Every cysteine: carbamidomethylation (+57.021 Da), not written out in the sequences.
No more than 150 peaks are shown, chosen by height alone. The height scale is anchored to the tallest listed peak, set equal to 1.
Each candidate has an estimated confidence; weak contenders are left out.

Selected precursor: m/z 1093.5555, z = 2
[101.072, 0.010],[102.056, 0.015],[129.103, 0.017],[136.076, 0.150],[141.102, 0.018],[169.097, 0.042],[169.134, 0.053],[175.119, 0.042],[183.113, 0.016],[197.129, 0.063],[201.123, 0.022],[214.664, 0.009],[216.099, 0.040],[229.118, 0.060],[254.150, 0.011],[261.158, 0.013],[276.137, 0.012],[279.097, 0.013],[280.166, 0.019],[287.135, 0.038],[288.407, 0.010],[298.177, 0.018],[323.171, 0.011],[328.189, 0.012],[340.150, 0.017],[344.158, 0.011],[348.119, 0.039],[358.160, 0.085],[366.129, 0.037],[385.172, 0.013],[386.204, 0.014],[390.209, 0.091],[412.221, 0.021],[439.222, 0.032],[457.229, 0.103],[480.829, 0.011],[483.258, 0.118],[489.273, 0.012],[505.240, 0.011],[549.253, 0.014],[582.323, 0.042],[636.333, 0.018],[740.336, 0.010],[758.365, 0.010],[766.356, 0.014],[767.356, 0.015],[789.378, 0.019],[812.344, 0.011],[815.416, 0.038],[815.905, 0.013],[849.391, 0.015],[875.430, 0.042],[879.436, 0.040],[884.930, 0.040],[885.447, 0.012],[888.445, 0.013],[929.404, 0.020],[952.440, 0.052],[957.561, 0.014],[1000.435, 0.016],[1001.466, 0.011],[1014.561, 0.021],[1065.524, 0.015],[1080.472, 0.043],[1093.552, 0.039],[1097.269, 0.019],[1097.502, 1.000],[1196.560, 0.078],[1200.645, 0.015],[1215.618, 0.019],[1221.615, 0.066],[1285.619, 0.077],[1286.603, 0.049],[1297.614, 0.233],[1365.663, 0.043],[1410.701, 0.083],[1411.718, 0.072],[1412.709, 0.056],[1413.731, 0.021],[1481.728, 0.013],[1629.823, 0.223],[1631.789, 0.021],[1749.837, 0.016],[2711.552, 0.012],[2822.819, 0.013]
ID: GHPVTNAVITVPAYFNDSQR 99%
Modified residues: none | Elemental formula: C97H148N28O30 | Precursor mass error: +2.2 ppm | Share of listed intensity explained: 58% | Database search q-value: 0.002 | Protein match: Heat shock 70 kDa protein 1-like (HSPA1L, P34931) | Location: 138-157 | Residues whose order the peaks leave open: G1-V8, F15-N16, S18-Q19
What each peak is:
ion	m/z
y(9)	1097.502
y(11)	1297.614
immonium Y	136.076
internal PVTNA	483.258
y(3)	390.209
y(12)	1410.701
y(10)	1196.560
internal PV	197.129
internal PV-CO	169.134
y(9)-NH3	1080.472
internal PVTNAV	582.323
y(1)	175.119
internal PA	169.097
internal TN	216.099
p(2+)	1093.552
internal TNA	287.135
internal VT	201.123
internal PVTN	412.221
y(7)	929.404
internal PVT-H2O	280.166
internal PVT	298.177
internal PA-CO	141.102
internal VT-H2O	183.113
y(8)	1000.435
y(6)	766.356
internal VTNA	386.204
y(4)	505.240
immonium Q	101.072

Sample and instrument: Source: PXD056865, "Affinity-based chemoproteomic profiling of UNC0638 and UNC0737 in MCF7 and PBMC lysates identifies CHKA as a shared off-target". The sample analysed here came from Homo sapiens. Conditions of this sample: strain: MCF7; material: whole cell lysate; extract: affinity pull-down on immobilised UNC0965 (biotinylated UNC0638). Digestion: trypsin. The instrument in this experiment was Q Exactive. Note that fragments of known charge are reported as if singly charged.